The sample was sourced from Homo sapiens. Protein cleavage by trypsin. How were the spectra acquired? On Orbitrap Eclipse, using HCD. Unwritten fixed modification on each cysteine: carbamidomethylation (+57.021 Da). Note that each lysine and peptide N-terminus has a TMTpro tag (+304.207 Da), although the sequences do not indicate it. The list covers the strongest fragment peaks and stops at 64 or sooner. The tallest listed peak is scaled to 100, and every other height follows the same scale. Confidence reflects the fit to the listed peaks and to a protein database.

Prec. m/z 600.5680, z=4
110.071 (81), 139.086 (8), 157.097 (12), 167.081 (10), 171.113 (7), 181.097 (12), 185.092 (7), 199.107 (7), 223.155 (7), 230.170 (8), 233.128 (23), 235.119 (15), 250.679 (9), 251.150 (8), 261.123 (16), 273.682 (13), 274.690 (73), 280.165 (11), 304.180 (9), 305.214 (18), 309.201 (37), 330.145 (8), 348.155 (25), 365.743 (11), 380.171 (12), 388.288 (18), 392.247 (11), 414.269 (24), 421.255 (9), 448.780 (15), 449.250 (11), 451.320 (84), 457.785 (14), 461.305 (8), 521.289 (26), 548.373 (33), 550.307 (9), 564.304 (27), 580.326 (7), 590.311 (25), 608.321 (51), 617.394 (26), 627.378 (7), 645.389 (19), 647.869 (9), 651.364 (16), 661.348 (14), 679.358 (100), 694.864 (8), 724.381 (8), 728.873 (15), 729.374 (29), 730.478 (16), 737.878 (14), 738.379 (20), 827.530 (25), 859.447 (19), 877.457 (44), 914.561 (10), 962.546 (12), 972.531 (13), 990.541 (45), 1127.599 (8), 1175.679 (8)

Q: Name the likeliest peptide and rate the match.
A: SESAPTLHPYSPLS[Phospho]PK
How sure: near certain, 99%
Alternative assignments: -

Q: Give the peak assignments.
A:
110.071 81 H immonium
139.086 8 ?
157.097 12 int(SP-CO)
167.081 10 int(SP-H2O)
171.113 7 int(PT-CO)
181.097 12 int(PT-H2O)
185.092 7 int(SP)
199.107 7 int(PT)
223.155 7 int(LH-CO)
230.170 8 ?
233.128 23 int(PY-CO)
235.119 15 int(HP)
250.679 9 ?
251.150 8 int(LH)
261.123 16 int(PY)
273.682 13 ?
274.690 73 y2^2
280.165 11 ?
304.180 9 ?
305.214 18 whole tag
309.201 37 y3-H3PO4^2
330.145 8 int(PYS-H2O)
348.155 25 int(PYS)
365.743 11 y4-H3PO4^2
380.171 12 ?
388.288 18 ?
392.247 11 b1
414.269 24 y5-H3PO4^2
421.255 9 ?
448.780 15 ?
449.250 11 int(PTLH)
451.320 84 y1
457.785 14 y6-H3PO4^2
461.305 8 ?
521.289 26 b2
548.373 33 y2
550.307 9 ?
564.304 27 b8^2
580.326 7 a3
590.311 25 b3-H2O
608.321 51 b3
617.394 26 y3-H3PO4
627.378 7 ?
645.389 19 ?
647.869 9 ?
651.364 16 a4
661.348 14 b4-H2O
679.358 100 b4
694.864 8 ?
724.381 8 ?
728.873 15 b11-H2O^2
729.374 29 ?
730.478 16 y4-H3PO4
737.878 14 b11^2
738.379 20 b11^2 13C
827.530 25 y5-H3PO4
859.447 19 b6-H2O
877.457 44 b6
914.561 10 y6-H3PO4
962.546 12 a7
972.531 13 b7-H2O
990.541 45 b7
1127.599 8 b8
1175.679 8 ?